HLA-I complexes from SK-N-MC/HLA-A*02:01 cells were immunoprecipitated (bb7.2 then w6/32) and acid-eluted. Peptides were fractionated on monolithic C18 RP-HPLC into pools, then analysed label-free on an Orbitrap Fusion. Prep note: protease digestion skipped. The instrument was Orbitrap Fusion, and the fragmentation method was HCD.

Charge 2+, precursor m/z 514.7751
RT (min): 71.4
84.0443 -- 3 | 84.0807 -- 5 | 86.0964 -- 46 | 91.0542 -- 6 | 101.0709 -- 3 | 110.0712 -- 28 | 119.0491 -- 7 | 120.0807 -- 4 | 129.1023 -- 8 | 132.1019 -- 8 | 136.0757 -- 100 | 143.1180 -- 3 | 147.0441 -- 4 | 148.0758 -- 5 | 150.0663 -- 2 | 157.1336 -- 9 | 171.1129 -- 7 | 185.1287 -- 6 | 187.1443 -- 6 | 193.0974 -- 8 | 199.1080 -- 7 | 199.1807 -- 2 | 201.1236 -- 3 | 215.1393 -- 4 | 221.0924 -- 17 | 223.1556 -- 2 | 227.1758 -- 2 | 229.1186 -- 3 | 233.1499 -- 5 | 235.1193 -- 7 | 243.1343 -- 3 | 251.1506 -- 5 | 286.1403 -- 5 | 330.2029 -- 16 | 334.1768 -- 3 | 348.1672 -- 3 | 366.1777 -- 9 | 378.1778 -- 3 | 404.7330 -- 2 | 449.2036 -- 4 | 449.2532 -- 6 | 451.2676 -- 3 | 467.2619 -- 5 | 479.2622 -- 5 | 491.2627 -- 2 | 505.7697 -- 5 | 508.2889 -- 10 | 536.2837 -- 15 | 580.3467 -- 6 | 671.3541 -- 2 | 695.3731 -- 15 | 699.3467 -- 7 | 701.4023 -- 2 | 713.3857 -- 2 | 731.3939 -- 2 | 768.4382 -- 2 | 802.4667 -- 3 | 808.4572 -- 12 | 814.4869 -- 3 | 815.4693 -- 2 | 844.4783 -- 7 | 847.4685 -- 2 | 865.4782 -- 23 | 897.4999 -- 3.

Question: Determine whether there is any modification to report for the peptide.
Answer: Negative.

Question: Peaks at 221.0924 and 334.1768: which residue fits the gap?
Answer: Delta = 113.0844; match: leucine or isoleucine (L/I) (residue mass 113.0841).

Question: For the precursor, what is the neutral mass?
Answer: Evaluating 2 × (m/z − 1.00728) gives 1027.536 Da.

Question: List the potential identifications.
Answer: YGLDLHPTI (0.99)

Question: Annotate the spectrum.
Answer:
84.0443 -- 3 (unknown) | 84.0807 -- 5 (unknown) | 86.0964 -- 46 (L/I immonium) | 91.0542 -- 6 (unknown) | 101.0709 -- 3 (unknown) | 110.0712 -- 28 (H immonium) | 119.0491 -- 7 (unknown) | 120.0807 -- 4 (unknown) | 129.1023 -- 8 (unknown) | 132.1019 -- 8 (y1) | 136.0757 -- 100 (Y immonium) | 143.1180 -- 3 (GL-CO internal) | 147.0441 -- 4 (unknown) | 148.0758 -- 5 (unknown) | 150.0663 -- 2 (unknown) | 157.1336 -- 9 (unknown) | 171.1129 -- 7 (GL internal) | 185.1287 -- 6 (unknown) | 187.1443 -- 6 (unknown) | 193.0974 -- 8 (a2) | 199.1080 -- 7 (PT internal) | 199.1807 -- 2 (unknown) | 201.1236 -- 3 (LD-CO internal) | 215.1393 -- 4 (y2-H2O) | 221.0924 -- 17 (b2) | 223.1556 -- 2 (LH-CO internal) | 227.1758 -- 2 (unknown) | 229.1186 -- 3 (LD internal) | 233.1499 -- 5 (y2) | 235.1193 -- 7 (HP internal) | 243.1343 -- 3 (unknown) | 251.1506 -- 5 (LH internal) | 286.1403 -- 5 (GLD internal) | 330.2029 -- 16 (y3) | 334.1768 -- 3 (b3) | 348.1672 -- 3 (unknown) | 366.1777 -- 9 (DLH internal) | 378.1778 -- 3 (unknown) | 404.7330 -- 2 (y7(2+)) | 449.2036 -- 4 (b4) | 449.2532 -- 6 (y4-H2O) | 451.2676 -- 3 (unknown) | 467.2619 -- 5 (y4) | 479.2622 -- 5 (LDLH internal) | 491.2627 -- 2 (unknown) | 505.7697 -- 5 (prec-H2O(2+)) | 508.2889 -- 10 (unknown) | 536.2837 -- 15 (unknown) | 580.3467 -- 6 (y5) | 671.3541 -- 2 (a6) | 695.3731 -- 15 (y6) | 699.3467 -- 7 (b6) | 701.4023 -- 2 (unknown) | 713.3857 -- 2 (unknown) | 731.3939 -- 2 (unknown) | 768.4382 -- 2 (unknown) | 802.4667 -- 3 (unknown) | 808.4572 -- 12 (y7) | 814.4869 -- 3 (unknown) | 815.4693 -- 2 (unknown) | 844.4783 -- 7 (unknown) | 847.4685 -- 2 (y8-H2O) | 865.4782 -- 23 (y8) | 897.4999 -- 3 (unknown).